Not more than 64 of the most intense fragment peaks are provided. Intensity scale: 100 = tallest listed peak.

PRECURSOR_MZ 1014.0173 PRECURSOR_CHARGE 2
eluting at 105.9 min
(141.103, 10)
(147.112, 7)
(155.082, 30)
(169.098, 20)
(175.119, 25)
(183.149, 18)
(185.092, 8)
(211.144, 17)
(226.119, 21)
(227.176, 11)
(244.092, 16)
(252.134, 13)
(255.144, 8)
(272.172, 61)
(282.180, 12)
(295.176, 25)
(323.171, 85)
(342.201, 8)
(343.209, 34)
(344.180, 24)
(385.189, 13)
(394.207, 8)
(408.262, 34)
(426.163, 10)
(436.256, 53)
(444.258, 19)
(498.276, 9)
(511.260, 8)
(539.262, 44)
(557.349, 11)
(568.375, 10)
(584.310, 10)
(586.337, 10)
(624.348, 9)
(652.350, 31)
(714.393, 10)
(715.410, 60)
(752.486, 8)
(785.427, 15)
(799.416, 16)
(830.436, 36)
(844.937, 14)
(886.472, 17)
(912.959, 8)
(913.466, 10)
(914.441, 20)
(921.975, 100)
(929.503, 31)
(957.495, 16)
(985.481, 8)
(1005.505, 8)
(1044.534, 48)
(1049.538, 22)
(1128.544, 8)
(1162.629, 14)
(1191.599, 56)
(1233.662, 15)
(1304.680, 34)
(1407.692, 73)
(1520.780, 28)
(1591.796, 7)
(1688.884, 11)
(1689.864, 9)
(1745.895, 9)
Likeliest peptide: (ac)-AAPGPALCLFDVDGTLTAPR 99%
PTMs: acetylation on the N-terminus; Formula: C90H143N23O28S; Calculated monoisotopic mass: 2026.0194 Da; Intensity explained: 68%; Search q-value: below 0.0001; From protein: Phosphomannomutase 2 (PMM2, O15305)
Peak labels: [(141.103, "int. AP-CO"), (155.082, "int. PG"), (169.098, "int. AP"), (175.119, "y1"), (185.092, "b2"), (226.119, "int. APG"), (252.134, "int. PGP"), (255.144, "y2-NH3"), (272.172, "y2"), (282.180, "int. PAL"), (323.171, "int. APGP"), (343.209, "y3"), (385.189, "int. PALC"), (436.256, "int. PGPAL"), (444.258, "y4"), (498.276, "int. PALCL"), (539.262, "int. PGPALC"), (715.410, "y7"), (830.436, "y8"), (844.937, "y16(2+)"), (913.466, "y18-NH3(2+)"), (921.975, "y18(2+)"), (929.503, "y9"), (957.495, "y19(2+)"), (1005.505, "precursor-NH3(2+)"), (1044.534, "y10"), (1191.599, "y11"), (1304.680, "y12"), (1407.692, "y13"), (1520.780, "y14"), (1745.895, "y17")]

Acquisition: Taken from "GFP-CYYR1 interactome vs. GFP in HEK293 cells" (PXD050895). The material is from Homo sapiens. Sample details: strain: HEK293; material: cell lysate; extract: GFP-Trap affinity pull-down. The peptides come from proteins digested with trypsin. Instrument: Q Exactive HF-X, HCD.